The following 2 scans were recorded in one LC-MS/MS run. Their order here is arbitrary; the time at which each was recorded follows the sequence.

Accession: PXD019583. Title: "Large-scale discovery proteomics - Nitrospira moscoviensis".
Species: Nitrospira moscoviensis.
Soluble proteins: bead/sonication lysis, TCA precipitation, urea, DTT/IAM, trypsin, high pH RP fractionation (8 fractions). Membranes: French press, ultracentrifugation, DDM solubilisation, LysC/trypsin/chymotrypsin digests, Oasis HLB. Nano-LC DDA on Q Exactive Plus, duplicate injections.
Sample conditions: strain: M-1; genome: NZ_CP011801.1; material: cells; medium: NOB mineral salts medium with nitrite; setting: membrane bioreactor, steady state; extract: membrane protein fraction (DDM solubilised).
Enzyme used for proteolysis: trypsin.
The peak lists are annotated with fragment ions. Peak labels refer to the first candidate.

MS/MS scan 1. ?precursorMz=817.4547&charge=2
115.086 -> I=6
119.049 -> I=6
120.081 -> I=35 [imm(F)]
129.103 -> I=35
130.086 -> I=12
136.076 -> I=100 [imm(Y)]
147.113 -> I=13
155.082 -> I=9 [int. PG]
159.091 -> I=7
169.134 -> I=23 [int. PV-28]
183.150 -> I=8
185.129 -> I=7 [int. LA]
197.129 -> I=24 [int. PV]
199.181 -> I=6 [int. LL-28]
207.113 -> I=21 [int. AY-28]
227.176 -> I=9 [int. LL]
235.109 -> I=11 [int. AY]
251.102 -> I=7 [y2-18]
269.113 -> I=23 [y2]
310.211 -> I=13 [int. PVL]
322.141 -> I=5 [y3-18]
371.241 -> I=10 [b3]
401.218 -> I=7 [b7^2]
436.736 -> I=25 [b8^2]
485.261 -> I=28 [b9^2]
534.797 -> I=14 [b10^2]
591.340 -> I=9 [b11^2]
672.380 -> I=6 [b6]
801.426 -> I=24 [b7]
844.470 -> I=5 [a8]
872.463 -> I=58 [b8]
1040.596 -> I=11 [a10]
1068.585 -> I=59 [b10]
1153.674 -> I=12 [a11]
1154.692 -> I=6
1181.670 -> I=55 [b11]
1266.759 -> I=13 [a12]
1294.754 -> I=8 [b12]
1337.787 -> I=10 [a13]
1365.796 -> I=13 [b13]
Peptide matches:
1) RLTPGFEAPVLLAYS (confidence 0.99)
RT (min): 34.3

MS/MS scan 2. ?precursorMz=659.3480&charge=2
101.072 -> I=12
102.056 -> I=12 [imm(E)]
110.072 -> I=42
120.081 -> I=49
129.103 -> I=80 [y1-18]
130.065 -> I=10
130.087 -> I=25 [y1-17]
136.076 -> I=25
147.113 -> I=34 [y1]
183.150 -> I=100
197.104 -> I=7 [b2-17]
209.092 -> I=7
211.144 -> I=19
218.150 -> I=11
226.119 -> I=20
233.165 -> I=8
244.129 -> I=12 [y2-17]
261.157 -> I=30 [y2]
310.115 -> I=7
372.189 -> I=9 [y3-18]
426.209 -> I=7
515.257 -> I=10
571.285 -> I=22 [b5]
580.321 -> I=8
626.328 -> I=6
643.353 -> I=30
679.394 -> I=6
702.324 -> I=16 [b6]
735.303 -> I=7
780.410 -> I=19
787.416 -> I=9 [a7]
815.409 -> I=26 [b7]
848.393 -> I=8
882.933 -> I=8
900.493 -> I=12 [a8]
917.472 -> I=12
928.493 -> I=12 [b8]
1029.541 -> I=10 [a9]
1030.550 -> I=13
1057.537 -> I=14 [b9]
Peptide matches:
1) GRLEDMLLENK (confidence 0.99)
RT (min): 23.7